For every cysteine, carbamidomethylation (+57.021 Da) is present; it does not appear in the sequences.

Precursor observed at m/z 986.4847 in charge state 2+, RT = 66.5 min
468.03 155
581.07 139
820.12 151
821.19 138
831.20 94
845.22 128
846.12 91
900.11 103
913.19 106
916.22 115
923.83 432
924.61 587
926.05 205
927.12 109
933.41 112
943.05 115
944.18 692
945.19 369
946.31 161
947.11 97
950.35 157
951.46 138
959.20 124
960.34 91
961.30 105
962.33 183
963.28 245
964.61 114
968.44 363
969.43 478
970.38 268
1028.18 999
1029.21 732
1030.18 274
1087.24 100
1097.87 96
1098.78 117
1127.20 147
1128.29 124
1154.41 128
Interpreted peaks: 1028.18 (y10) | 1127.20 (y11) | 845.22 (b7) | 944.18 (b8) | 916.22 (a8) | 945.19 (b8 iso1) | 1029.21 (y10 iso1) | 1128.29 (y11 iso1)
Possible identities:
- EVMIGEWVPTNADINAGR 25%

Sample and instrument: The protease here was trypsin. Fragmented using CID. Fragments were measured at unit resolution, so match them within 0.5 m/z.